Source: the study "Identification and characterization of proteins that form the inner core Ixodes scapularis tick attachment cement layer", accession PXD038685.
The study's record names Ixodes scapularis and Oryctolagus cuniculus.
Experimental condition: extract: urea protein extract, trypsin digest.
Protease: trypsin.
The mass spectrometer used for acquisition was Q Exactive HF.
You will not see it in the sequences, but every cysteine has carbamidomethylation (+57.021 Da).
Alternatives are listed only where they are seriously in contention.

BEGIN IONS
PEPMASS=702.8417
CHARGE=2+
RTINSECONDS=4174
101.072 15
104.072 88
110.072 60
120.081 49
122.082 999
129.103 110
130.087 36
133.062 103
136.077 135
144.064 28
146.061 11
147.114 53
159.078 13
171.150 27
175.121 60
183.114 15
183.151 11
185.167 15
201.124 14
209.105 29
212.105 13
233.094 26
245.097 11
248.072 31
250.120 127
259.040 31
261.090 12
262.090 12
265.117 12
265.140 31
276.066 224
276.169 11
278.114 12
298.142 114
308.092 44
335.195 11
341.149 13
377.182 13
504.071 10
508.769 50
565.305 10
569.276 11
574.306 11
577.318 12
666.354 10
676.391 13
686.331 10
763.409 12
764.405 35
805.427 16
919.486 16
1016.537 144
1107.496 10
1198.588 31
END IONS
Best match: DCLPNEVELSTK (confident)
Theoretical neutral mass: 1403.6602 Da; Precursor mass error: +6.1 ppm; Bonds covered: 8 of 11; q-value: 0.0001
Interpreted peaks:
- y1-H2O, 129.103
- y1-NH3, 130.087
- y1, 147.114
- a2, 248.072
- b2, 276.066
- y3, 335.195
- int(PNE), 341.149
- y9 2+, 508.769
- y10 2+, 565.305
- y5, 577.318
- y6, 676.391
- y7, 805.427
- y8, 919.486
- y9, 1016.537